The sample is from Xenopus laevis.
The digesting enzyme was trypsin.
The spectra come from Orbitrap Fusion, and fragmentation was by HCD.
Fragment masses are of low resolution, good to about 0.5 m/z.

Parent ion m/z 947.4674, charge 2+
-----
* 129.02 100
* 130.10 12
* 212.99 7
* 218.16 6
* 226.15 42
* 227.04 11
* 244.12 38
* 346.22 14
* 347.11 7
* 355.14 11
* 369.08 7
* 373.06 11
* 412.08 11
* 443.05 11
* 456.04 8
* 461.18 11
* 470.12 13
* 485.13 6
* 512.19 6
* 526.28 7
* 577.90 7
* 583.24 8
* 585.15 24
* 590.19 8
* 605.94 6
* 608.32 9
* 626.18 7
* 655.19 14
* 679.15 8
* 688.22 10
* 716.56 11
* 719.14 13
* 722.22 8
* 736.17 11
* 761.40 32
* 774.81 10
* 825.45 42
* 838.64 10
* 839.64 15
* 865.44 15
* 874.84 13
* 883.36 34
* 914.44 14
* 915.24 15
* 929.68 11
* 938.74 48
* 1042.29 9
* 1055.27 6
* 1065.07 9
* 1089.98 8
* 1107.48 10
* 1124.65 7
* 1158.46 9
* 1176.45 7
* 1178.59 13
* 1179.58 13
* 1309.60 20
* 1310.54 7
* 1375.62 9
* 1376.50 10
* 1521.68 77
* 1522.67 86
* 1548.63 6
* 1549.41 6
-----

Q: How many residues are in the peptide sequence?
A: Length: 16 residues.

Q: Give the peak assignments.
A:
y2 +AK	218.16
y3 +K	346.22
y4 +D	461.18
y5 +F	608.32
y7 +EK	865.44
y9 +EI	1107.48
y10 +A	1178.59
y11 +M	1309.60
y13 +PD	1521.68
y13++	761.40
y14++ +K	825.45
y15++ +D	883.36
b3 +(ac)-SDK	373.06
b4 +P	470.12
b5 +D	585.15
b10	1158.46
b13 +KFD	1548.63
b13++	774.81
y1-H2O	129.02
b3-H2O	355.14
a6	688.22
y5-H2O or y10++	590.19
prec-H2O++	938.74
y11 iso1	1310.54
y13 iso1	1522.67

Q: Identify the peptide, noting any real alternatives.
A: (ac)-SDKPDMAEIEKFDKAK
Estimated confidence: almost certain, 99%
Also possible: none